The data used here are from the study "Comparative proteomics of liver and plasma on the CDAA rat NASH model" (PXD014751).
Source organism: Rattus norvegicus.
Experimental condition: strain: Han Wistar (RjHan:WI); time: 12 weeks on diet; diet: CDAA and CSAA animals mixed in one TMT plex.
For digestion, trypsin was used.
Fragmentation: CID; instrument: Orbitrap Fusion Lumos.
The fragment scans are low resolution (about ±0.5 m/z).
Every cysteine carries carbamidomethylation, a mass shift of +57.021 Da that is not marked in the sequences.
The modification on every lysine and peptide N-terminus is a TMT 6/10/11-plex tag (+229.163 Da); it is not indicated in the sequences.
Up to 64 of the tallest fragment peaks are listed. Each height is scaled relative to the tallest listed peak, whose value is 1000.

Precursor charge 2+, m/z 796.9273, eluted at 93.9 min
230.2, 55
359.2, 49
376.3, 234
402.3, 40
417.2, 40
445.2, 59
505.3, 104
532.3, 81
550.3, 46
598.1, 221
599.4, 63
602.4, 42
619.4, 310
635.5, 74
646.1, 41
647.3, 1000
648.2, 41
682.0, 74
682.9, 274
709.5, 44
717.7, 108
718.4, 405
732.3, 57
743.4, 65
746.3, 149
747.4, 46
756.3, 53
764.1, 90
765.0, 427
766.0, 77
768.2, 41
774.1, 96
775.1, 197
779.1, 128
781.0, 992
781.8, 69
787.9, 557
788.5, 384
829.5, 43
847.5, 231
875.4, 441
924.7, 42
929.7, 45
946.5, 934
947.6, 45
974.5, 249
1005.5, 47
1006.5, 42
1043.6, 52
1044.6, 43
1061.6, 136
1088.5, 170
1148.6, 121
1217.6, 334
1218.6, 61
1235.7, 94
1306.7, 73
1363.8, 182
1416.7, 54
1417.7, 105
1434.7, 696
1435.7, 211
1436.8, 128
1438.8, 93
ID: GGTSDVEVNEK
Certainty: 99%
Mods: only the fixed ones
Precursor error: -3.7 ppm
Backbone bonds with an ion: 9 of 10
Source protein: 60 kDa heat shock protein, mitochondrial (Hspd1, P63039)
Protein positions: 407-417
Species: Rattus norvegicus
Precursor neutral mass: 1591.840 Da
Cleavage: one end was not made by the enzyme
Order not fixed by the main ion series: G2-T3
Annotation:
y1-NH3	359.2
y1	376.3
a3	417.2
b3	445.2
y2	505.3
b4	532.3
y3-NH3	602.4
y3	619.4
b5	647.3
b5 iso1	648.2
y4	718.4
b6	746.3
b6 iso1	747.4
precursor-H2O^2+	787.9
y5-H2O	829.5
y5	847.5
b7	875.4
y6	946.5
y6 iso1	947.6
b8	974.5
y7-H2O	1043.6
y7	1061.6
b9	1088.5
y8	1148.6
b10	1217.6
b10 iso1	1218.6
y10	1306.7